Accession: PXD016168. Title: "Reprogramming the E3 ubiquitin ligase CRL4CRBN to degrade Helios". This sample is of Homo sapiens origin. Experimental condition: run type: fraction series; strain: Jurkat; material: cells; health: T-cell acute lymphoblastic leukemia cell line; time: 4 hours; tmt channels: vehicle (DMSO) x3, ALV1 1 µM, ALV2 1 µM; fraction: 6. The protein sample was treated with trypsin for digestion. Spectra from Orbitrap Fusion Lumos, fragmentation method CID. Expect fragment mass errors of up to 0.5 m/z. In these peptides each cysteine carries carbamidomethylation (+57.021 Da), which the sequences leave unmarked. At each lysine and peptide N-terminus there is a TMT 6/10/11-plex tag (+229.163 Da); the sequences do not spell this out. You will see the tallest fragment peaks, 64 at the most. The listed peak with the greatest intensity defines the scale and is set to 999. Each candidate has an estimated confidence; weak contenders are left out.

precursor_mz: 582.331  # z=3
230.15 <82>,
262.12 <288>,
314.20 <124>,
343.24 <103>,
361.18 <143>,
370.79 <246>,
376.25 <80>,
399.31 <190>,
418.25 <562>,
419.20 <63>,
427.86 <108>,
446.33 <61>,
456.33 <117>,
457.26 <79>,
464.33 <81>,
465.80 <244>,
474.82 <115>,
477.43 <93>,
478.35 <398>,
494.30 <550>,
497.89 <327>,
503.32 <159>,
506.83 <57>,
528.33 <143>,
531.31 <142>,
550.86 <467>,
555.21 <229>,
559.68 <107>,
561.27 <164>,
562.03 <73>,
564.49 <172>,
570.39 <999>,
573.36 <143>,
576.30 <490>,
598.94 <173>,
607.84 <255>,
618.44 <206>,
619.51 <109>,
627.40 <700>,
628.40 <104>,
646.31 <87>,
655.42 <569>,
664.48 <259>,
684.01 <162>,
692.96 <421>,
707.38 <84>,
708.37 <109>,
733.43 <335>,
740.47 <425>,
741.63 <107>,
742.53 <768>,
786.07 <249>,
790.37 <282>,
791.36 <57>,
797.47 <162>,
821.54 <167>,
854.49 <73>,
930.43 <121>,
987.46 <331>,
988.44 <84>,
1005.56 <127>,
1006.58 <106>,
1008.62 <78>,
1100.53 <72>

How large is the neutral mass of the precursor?
The calculation (m/z − 1.00728) × 3 returns 1743.971 Da.

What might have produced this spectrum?
- LQGVLGGTGDSLGVSR (0.99)

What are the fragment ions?
262.12 -> y2, 361.18 -> y3, 418.25 -> y4, 531.31 -> y5, 618.44 -> y6, 733.43 -> y7, 790.37 -> y8, 446.33 -> y9++, 474.82 -> y10++, 1005.56 -> y11, 503.32 -> y11++, 559.68 -> y12++, 343.24 -> b1, 528.33 -> b3, 627.40 -> b4, 740.47 -> b5, 797.47 -> b6, 854.49 -> b7, 478.35 -> b8++, 506.83 -> b9++, 564.49 -> b10++, 607.84 -> b11++, 664.48 -> b12++, 692.96 -> b13++, 742.53 -> b14++, 786.07 -> b15++, 930.43 -> y10-H2O, 1100.53 -> y12-H2O, 497.89 -> b9-H2O++, 598.94 -> b11-H2O++, 655.42 -> b12-H2O++, 684.01 -> b13-H2O++, 576.30 -> precursor-H2O+++, 419.20 -> y4 M+1, 619.51 -> y6 M+1, 628.40 -> b4 M+1, 741.63 -> b5 M+1, 791.36 -> y8 M+1

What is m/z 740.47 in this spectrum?
Peak at m/z 740.47, assigned b5: the first 5 residues (LQGVL), charge 1+.

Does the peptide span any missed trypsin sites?
None were missed.

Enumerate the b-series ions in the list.
b1, b3, b4, b5, b6, b7, b8, b9, b10, b11, b12, b13, b14 and b15.

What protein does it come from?
Peroxisomal ATPase PEX6 (PEX6, Q13608), residues 194 to 209.